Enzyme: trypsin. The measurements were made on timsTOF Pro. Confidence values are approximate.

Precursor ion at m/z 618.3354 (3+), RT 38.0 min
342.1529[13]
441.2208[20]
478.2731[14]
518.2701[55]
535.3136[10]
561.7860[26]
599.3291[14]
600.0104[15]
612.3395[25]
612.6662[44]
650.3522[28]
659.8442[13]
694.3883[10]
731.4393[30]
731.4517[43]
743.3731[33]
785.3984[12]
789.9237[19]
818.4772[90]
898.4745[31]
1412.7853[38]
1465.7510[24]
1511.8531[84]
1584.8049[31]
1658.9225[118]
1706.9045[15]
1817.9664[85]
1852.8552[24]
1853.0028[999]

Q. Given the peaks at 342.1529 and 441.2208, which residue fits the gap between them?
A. The two peaks differ by 99.0679; this matches valine (V), residue mass 99.0684.

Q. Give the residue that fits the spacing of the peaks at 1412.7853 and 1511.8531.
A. They sit 99.0678 apart, and that matches valine (V) (residue mass 99.0684).

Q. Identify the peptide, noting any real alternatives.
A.
* GHFVLSSGLHSPVFLQK	0.99

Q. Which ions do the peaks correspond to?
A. 535.3136 [y4] | 731.4393 [y6] | 818.4772 [y7] | 478.2731 [y8++] | 650.3522 [y12++] | 1412.7853 [y13] | 1511.8531 [y14] | 1658.9225 [y15] | 599.3291 [y16+++] | 342.1529 [b3] | 441.2208 [b4] | 785.3984 [b8] | 898.4745 [b9] | 518.2701 [b10++] | 561.7860 [b11++] | 659.8442 [b13++] | 1465.7510 [b14] | 789.9237 [b15++] | 1706.9045 [b16] | 612.3395 [precursor-H2O+++] | 612.6662 [precursor-NH3+++] | 1853.0028 [precursor]